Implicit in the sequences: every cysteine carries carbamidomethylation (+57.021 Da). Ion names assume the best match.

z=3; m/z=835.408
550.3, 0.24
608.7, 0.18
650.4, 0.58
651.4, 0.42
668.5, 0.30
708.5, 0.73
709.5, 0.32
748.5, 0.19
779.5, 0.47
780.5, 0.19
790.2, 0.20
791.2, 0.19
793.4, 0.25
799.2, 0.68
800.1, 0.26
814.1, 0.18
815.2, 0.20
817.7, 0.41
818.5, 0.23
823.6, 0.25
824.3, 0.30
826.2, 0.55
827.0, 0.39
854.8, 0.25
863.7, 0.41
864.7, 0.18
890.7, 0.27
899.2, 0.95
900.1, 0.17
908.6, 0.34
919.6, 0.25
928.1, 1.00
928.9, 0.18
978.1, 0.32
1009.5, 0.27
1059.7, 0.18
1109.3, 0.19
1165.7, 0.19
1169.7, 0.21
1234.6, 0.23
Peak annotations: 550.3 (y4), 651.4 (y5 +T), 708.5 (y6 +G), 779.5 (y7 +A), 908.6 (y8 +E), 1009.5 (y9 +T), 1169.7 (y10 +C), 815.2 (y15++), 928.1 (y17++ +PE), 650.4 (b6), 1234.6 (b12), 668.5 (b13++ +T), 799.2 (b15++ +CT), 863.7 (b16++ +E), 899.2 (b17++ +A), 1059.7 (b20++ +GTY), 1109.3 (b21++ +V), 1165.7 (b22++ +L), 790.2 (b15-H2O++), 748.5 (b14++ or y14-H2O++), 709.5 (y6 13C), 780.5 (y7 13C)
Proposed peptides:
- VNSHLVPEDGSVTCTEAGTYVLR [99%]
Monoisotopic mass: 2503.2013 Da
Precursor neutral mass: 2503.202 Da
Order not fixed by the main ion series: V1-V6, P7-E8, D9-V12

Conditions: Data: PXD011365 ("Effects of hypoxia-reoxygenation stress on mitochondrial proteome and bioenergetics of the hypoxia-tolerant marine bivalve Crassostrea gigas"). In terms of species, the sample is from Magallana gigas. Conditions of this sample: material: gill mitochondria; extract: phosphoprotein-enriched mitochondrial proteins. The digestion used trypsin. Expect fragment mass errors of up to 0.5 m/z.